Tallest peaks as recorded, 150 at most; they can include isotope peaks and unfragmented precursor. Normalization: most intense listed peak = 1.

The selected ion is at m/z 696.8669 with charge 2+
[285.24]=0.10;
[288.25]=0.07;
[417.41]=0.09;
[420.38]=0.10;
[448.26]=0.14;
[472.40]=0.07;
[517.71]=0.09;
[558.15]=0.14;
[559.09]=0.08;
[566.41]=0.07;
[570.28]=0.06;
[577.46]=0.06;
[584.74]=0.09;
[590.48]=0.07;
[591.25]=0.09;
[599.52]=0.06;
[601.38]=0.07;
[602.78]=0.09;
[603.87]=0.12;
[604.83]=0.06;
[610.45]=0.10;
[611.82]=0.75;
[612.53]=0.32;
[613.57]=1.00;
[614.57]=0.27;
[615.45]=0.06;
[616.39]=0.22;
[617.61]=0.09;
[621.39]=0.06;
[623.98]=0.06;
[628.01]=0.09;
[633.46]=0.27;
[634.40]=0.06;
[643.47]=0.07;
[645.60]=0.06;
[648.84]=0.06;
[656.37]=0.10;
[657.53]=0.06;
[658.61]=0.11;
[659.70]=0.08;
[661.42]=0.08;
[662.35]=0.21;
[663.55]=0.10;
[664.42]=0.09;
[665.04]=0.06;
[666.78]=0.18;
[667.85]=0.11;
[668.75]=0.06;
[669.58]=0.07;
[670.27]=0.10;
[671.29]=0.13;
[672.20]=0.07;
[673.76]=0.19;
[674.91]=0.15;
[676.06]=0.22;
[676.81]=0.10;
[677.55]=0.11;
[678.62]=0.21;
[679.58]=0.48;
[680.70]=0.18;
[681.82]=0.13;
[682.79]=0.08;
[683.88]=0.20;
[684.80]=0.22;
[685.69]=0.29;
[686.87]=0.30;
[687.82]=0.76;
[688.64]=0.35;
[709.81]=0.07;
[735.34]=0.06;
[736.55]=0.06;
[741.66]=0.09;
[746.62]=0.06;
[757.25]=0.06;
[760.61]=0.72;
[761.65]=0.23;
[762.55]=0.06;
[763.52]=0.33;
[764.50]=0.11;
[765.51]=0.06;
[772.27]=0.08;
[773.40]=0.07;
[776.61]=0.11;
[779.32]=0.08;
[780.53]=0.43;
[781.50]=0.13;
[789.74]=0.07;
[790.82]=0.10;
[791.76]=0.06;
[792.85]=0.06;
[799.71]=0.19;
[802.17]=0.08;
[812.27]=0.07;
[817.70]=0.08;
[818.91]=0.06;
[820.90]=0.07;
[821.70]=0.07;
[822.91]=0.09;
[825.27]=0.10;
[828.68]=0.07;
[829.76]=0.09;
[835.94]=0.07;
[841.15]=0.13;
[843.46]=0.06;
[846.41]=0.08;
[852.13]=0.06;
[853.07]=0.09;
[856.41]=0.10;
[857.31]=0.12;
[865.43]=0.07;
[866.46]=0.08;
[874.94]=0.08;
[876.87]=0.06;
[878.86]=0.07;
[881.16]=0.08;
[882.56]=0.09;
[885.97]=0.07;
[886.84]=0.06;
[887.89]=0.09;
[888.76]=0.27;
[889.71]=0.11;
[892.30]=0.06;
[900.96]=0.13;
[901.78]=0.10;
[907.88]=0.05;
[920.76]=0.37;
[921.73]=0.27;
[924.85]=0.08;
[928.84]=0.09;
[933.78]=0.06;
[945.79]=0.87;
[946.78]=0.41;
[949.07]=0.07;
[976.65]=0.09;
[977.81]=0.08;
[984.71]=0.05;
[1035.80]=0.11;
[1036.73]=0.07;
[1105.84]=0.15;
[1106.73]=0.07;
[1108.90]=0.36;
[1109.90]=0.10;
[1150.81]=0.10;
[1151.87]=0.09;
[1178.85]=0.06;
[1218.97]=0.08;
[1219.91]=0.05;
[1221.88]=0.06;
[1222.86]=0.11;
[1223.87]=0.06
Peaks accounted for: 417.41 y3, 613.57 y5, 760.61 y6, 888.76 y7, 945.79 y8, 1108.90 y9, 1222.86 y10, 611.82 y10^2, 285.24 b3, 448.26 b4, 633.46 b6, 780.53 b7, 976.65 b9, 763.52 b7-NH3, 420.38 a4, 687.82 p-H2O^2, 614.57 y5 isotope, 634.40 b6 isotope, 761.65 y6 isotope, 764.50 b7-NH3 isotope, 781.50 b7 isotope, 889.71 y7 isotope, 946.78 y8 isotope, 1109.90 y9 isotope, 1223.87 y10 isotope
Best hit: AVNYGQFPVEIR
Assignment confidence: 99%
Monoisotopic mass: 1391.7197 Da | Precursor error: -0.4 ppm | Cleavages seen: 7 of 11

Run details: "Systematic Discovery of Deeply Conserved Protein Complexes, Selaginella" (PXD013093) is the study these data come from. Sample source (organism): Selaginella moellendorffii. Sample conditions: run type: fraction series; material: green tissue; extract: native protein extract, size exclusion chromatography; fraction: SEC fraction 23. Protein digestion was performed with trypsin. The instrument used was Orbitrap Fusion Lumos. Expect fragment mass errors of up to 0.5 m/z.